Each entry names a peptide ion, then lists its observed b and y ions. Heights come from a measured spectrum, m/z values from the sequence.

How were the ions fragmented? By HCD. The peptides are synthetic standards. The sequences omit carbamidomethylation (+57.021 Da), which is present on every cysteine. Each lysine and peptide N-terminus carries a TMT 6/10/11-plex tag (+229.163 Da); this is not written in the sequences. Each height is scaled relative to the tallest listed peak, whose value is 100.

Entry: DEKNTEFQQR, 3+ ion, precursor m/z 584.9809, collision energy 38
175.119 45 y(1)
303.178 6 y(2)
345.197 26 b(1)
354.177 1 y(5)^2
416.252 9 b(3)^2
431.236 4 y(3)
473.274 16 b(4)^2
474.240 10 b(2)
523.798 21 b(5)^2
578.305 25 y(4)
588.319 100 b(6)^2
640.351 14 y(8)^2
661.853 40 b(7)^2
704.873 30 y(9)^2
707.347 5 y(5)
725.883 27 b(8)^2
789.912 29 b(9)^2
808.395 5 y(6)
922.438 5 y(7)
1175.631 1 b(6)

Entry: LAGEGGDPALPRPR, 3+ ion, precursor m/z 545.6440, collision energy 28
175.119 1 y(1)
263.166 2 y(4)^2
343.254 2 b(1)
403.753 100 y(7)^2
414.291 2 b(2)
518.288 2 y(10)^2
525.326 5 y(4)
600.355 3 b(4)
829.425 34 b(7)

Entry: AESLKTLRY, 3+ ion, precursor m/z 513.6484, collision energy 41
182.081 24 y(1)
301.207 22 b(1)
338.182 8 y(2)
430.250 42 b(2)
451.266 6 y(3)
455.290 6 y(5)^2
494.316 100 b(5)^2
517.282 62 b(3)
544.839 66 b(6)^2
552.314 12 y(4)
555.348 20 y(7)^2
601.381 50 b(7)^2
619.869 12 y(8)^2
630.366 30 b(4)

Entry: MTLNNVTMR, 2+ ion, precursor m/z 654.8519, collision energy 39
175.119 100 y(1)
306.159 17 y(2)
361.211 51 b(1)
407.207 14 y(3)
424.226 1 y(7)^2
462.258 49 b(2)
506.276 10 y(4)
575.342 36 b(3)
620.318 10 y(5)
689.385 58 b(4)
734.361 17 y(6)
803.428 83 b(5)
847.445 17 y(7)
902.497 24 b(6)
948.493 36 y(8)
1003.544 16 b(7)

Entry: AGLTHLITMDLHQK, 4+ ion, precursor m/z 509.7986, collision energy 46
301.207 12 b(1)
321.200 25 y(3)^2
355.213 55 b(5)^2
358.229 43 b(2)
376.276 56 y(1)
377.742 3 y(4)^2
411.755 17 b(6)^2
435.256 2 y(5)^2
468.297 3 b(7)^2
471.313 65 b(3)
504.334 78 y(2)
518.821 1 b(8)^2
551.300 3 y(7)^2
572.361 100 b(4)
641.393 19 y(3)
641.855 2 b(10)^2
709.419 18 b(5)
754.477 4 y(4)
822.503 3 b(6)
869.504 4 y(5)
1000.545 1 y(6)
1101.592 1 y(7)

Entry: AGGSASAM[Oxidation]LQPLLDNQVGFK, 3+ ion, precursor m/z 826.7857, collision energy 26
301.207 1 b(1)
376.276 24 y(1)
502.282 1 b(4)
523.344 12 y(2)
573.319 8 b(5)
575.327 3 y(8)^2
580.366 83 y(3)
660.351 9 b(6)
679.434 40 y(4)
680.395 65 y(10)^2
731.389 28 b(7)
744.425 3 y(11)^2
807.493 7 y(5)
878.424 46 b(8)
921.536 17 y(6)
991.508 26 b(9)
1036.562 37 y(7)
1119.567 100 b(10)
1149.646 18 y(8)
1262.731 4 y(9)
1329.703 7 b(12)
1359.783 67 y(10)
1442.787 4 b(13)
1487.842 2 y(11)
1557.814 2 b(14)

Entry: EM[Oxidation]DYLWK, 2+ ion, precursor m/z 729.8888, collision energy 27
359.213 47 b(1)
376.276 70 y(1)
506.248 7 b(2)
562.355 48 y(2)
621.275 100 b(3)
675.439 19 y(3)
784.339 11 b(4)
838.502 72 y(4)
897.423 13 b(5)
1083.502 10 b(6)
1100.565 6 y(6)